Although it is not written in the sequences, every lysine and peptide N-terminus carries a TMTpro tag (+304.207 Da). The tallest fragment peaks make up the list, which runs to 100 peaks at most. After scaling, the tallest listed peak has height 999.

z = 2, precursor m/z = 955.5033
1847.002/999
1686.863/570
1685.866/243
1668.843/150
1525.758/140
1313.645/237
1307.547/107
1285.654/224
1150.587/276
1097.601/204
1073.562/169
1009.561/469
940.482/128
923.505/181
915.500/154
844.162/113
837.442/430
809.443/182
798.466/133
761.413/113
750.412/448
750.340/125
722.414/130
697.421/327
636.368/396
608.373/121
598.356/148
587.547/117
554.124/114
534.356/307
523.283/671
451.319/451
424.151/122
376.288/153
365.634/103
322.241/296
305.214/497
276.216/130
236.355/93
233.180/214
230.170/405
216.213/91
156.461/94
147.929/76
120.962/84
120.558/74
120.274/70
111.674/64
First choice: W(+31.99)LNSPNTYM(+15.99)K (confidence 0.90)
Mods: dioxidation on W1 and oxidation on M9 | Elemental formula: C73[13C]14H134N16[15N]4O25S | Share of listed intensity explained: 46% | Protein: Gamma-adducin (Add3, Q9QYB5) | Species: Mus musculus
Annotated peaks:
tag ion	305.21
y1	451.32
b1	523.28
y2-CH4SO	534.36
y2	598.36
a2	608.37
b2	636.37
y3-CH4SO	697.42
a3	722.41
b3	750.41
y3	761.41
y4-CH4SO	798.47
a4	809.44
b4	837.44
parent-CH4SO 2+	923.51
y6-CH4SO	1009.56
y6	1073.56

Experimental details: The sample was prepared from Mus musculus. Recorded for this sample: strain: C57BL/6J; genotype: wild type; mixed in run: ages 6, 15, 24 and 30 months. Proteins were proteolysed with trypsin. The instrument was Orbitrap Fusion Lumos.